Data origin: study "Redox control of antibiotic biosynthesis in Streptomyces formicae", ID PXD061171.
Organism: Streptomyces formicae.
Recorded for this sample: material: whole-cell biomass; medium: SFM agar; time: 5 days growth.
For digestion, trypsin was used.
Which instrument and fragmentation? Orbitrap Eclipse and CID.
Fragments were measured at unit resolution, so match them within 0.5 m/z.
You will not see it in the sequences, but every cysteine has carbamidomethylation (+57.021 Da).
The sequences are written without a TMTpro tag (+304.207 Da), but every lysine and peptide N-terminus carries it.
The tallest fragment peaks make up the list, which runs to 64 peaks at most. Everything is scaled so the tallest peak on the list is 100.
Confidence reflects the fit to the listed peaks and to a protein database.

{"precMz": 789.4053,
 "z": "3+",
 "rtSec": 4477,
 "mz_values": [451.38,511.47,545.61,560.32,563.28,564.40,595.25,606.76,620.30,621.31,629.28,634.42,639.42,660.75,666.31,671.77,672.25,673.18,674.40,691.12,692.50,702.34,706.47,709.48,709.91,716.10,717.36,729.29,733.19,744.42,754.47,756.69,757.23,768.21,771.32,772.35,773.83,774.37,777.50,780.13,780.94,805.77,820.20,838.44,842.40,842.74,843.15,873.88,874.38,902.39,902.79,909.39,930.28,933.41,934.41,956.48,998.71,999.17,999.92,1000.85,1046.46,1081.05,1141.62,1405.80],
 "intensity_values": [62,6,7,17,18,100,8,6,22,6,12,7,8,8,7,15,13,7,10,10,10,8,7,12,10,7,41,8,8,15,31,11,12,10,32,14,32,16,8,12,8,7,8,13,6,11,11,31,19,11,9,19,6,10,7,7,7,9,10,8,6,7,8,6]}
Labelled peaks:
717.36 → b11++ or y14++
773.83 → b12++
873.88 → b14++
620.30 → y6
563.28 → y5
838.44 → b13++
902.39 → b15++
691.12 → y7
933.41 → y9
820.20 → y8
660.75 → b10++
634.42 → b3
1046.46 → y10
621.31 → y6 iso1
Possible peptides:
* LSEDGQSSVLLIEAGGEDSR (0.99)
Modified residues: only the fixed ones | Monoisotopic mass: 2365.1934 Da | Cleavages seen: 7 of 19 | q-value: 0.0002 | Protein: Choline dehydrogenase (KY5_7983c, A0A291QMQ5) | Location: 23-42 | Protein's organism: Streptomyces formicae | Observed mass: 2365.194 Da | Residues the ladder does not order: L1-E3, D4-L10, G16-R20